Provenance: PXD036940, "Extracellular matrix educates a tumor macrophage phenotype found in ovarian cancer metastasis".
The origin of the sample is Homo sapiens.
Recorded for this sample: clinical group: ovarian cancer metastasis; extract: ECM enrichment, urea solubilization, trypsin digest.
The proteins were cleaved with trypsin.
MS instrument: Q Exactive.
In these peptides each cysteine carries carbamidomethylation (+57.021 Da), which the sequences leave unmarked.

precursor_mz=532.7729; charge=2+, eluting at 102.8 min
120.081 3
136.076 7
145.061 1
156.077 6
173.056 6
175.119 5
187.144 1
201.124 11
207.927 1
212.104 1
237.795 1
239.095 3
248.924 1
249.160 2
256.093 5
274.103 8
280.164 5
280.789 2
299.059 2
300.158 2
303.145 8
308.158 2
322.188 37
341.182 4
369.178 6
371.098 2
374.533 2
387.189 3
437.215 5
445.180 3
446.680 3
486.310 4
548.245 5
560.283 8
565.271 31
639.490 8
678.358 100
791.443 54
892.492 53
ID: [Carbamyl]-ETLLQDFR
Estimated confidence: 90%
Modified residues: carbamylation on the N-terminus | Molecular formula: C46H73N13O16 | Theoretical neutral mass: 1063.5298 Da | Error: +1.3 ppm | Share of listed intensity explained: 78% | Bond coverage: 7 of 7 | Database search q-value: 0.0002 | Source protein: Protein AMBP (AMBP, P02760) | Organism: Homo sapiens | Order not shown by the fragments: none
Ion assignments:
120.081 3 immonium F
136.076 7 ?
145.061 1 a(1)
156.077 6 ?
173.056 6 b(1)
175.119 5 y(1)
187.144 1 ?
201.124 11 ?
207.927 1 ?
212.104 1 ?
237.795 1 ?
239.095 3 ?
248.924 1 ?
249.160 2 ?
256.093 5 b(2)-H2O
274.103 8 b(2)
280.164 5 ?
280.789 2 ?
299.059 2 ?
300.158 2 ?
303.145 8 ?
308.158 2 ?
322.188 37 y(2)
341.182 4 ?
369.178 6 b(3)-H2O
371.098 2 ?
374.533 2 ?
387.189 3 b(3)
437.215 5 y(3)
445.180 3 ?
446.680 3 ?
486.310 4 ?
548.245 5 y(4)-NH3
560.283 8 ?
565.271 31 y(4)
639.490 8 ?
678.358 100 y(5)
791.443 54 y(6)
892.492 53 y(7)